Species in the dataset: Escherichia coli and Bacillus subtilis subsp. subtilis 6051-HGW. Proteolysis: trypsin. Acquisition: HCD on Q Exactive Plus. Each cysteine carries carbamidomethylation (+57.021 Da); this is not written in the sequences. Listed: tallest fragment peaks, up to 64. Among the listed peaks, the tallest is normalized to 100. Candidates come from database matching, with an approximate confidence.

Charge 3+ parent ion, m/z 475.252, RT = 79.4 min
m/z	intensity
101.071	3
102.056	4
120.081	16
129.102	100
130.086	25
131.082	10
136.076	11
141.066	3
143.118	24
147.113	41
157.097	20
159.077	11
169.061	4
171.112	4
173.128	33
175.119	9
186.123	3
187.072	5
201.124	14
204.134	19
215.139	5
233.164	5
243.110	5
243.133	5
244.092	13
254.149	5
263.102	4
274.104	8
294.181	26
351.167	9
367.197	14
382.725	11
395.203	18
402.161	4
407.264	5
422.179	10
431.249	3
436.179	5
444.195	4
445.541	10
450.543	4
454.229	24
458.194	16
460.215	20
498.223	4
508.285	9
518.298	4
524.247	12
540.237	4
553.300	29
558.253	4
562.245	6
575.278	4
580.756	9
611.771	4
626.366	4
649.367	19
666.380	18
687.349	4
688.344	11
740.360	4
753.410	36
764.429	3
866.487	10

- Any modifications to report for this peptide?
  No reportable modification.

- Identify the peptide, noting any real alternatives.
  GVSADQISIVSYGK
Reliability: 0.99

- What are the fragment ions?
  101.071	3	imm. Q
102.056	4	unknown
120.081	16	unknown
129.102	100	a2
130.086	25	y1-NH3
131.082	10	SA-CO internal
136.076	11	imm. Y
141.066	3	SA-H2O internal
143.118	24	unknown
147.113	41	y1
157.097	20	b2
159.077	11	SA internal
169.061	4	unknown
171.112	4	unknown
173.128	33	IS-CO internal
175.119	9	unknown
186.123	3	y2-H2O
187.072	5	AD internal
201.124	14	IS internal
204.134	19	y2
215.139	5	unknown
233.164	5	unknown
243.110	5	unknown
243.133	5	unknown
244.092	13	DQ internal
254.149	5	unknown
263.102	4	unknown
274.104	8	SAD internal
294.181	26	unknown
351.167	9	unknown
367.197	14	y3
382.725	11	unknown
395.203	18	unknown
402.161	4	SADQ internal
407.264	5	unknown
422.179	10	unknown
431.249	3	unknown
436.179	5	unknown
444.195	4	unknown
445.541	10	unknown
450.543	4	unknown
454.229	24	y4
458.194	16	unknown
460.215	20	unknown
498.223	4	unknown
508.285	9	unknown
518.298	4	unknown
524.247	12	unknown
540.237	4	b6-H2O
553.300	29	y5
558.253	4	b6
562.245	6	unknown
575.278	4	unknown
580.756	9	unknown
611.771	4	unknown
626.366	4	unknown
649.367	19	unknown
666.380	18	y6
687.349	4	unknown
688.344	11	unknown
740.360	4	b8-H2O
753.410	36	y7
764.429	3	unknown
866.487	10	unknown